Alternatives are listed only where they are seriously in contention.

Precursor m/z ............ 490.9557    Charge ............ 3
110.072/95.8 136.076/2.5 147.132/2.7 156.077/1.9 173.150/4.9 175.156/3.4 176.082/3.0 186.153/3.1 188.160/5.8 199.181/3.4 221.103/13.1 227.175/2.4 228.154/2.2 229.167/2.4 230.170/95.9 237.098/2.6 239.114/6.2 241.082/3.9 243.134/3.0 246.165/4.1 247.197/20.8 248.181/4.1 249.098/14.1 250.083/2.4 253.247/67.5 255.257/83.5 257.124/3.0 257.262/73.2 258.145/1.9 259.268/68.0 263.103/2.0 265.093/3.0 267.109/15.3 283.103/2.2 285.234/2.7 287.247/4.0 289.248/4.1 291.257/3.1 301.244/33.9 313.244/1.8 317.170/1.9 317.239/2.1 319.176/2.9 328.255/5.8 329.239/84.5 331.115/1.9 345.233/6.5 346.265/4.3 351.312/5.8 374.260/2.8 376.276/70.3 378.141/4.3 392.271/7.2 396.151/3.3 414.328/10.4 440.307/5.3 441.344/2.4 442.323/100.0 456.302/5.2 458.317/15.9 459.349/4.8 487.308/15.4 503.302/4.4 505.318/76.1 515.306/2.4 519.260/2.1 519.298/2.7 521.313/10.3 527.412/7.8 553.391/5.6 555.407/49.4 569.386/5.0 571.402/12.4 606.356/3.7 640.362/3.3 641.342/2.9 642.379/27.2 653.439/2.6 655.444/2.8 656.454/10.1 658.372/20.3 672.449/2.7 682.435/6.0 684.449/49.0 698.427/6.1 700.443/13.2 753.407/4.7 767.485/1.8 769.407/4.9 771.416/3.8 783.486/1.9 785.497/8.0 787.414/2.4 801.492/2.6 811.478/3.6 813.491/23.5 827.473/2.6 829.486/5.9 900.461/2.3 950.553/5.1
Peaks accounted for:
immonium H	110.072
int. LL-CO	199.181
int. LL	227.175
whole tag	230.170
int. LE	243.134
int. EH[Oxidation]-H2O	265.093
int. EH[Oxidation]	283.103
a(1)	301.244
b(1)	329.239
y(1)	376.276
a(2)	414.328
b(2)	442.323
y(2)-H2O	487.308
y(2)	505.318
a(3)	527.412
b(3)	555.407
y(3)-H2O	640.362
y(3)-NH3	641.342
a(4)	656.454
y(3)	658.372
b(4)	684.449
y(4)-H2O	769.407
a(5)	785.497
y(4)	787.414
b(5)	813.491
Match: [TMT6plex]-VLLEEH[Oxidation]EK[TMT6plex]
ID confidence: moderate, 70%
Precursor neutral mass: 1469.845 Da

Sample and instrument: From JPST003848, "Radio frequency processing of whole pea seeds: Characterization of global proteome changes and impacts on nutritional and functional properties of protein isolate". The biological source of the sample is Lathyrus oleraceus subsp. oleraceus. The sample: material: seed protein isolate. The protein sample was treated with trypsin for digestion. Acquisition was done on Q Exactive.